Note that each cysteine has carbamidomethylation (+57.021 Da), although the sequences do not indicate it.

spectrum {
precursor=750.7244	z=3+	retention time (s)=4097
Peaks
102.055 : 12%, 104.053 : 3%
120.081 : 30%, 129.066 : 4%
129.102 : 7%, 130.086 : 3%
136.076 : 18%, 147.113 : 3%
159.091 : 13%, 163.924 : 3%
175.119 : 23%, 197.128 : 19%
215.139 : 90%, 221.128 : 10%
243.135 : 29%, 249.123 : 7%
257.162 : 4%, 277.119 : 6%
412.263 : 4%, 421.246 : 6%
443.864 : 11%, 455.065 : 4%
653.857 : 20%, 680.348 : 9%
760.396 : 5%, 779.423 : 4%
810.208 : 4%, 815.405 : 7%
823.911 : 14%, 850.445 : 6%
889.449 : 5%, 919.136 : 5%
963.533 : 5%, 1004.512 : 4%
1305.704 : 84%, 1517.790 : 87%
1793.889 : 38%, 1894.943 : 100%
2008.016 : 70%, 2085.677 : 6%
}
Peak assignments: 175.119 [y1 +R]; 680.348 [y5]; 779.423 [y6 +V]; 850.445 [y7 +A]; 963.533 [y8 +I]; 1305.704 [y11 +GRE]; 1517.790 [y13 +PD]; 823.911 [y14^2+ +E]; 1793.889 [y15 +F]; 1894.943 [y16 +T]; 2008.016 [y17 +L]; 1004.512 [y17^2+]; 243.135 [b2 +EI]; 257.162 [y2-17]; 815.405 [y14-17^2+]; 102.055 [a1]; 215.139 [a2]; 221.128 [int(TF-28)]; 249.123 [int(TF)]; 277.119 [int(FE)]; 120.081 [imm F]; 136.076 [imm Y]; 159.091 [imm W]
What it could be:
1. EILTFEPDGREIAVYGWVR	98%
Calculated monoisotopic mass: 2249.1481 Da
Error: +1.5 ppm
Matched intensity: 86%
Cleavages seen: 11 of 18
From protein: Asparagine--tRNA ligase (asnS, A0AAE6M6Y3)
Residues: 7-25
Measured neutral mass: 2249.151 Da
Order not shown by the fragments: E1-I2, P7-D8, G9-E11, Y15-V18

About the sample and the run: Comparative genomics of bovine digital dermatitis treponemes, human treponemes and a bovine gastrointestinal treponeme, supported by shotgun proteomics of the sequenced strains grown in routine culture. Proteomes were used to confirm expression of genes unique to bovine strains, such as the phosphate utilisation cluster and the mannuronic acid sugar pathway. The protease used was trypsin. Spectrometer: Q Exactive.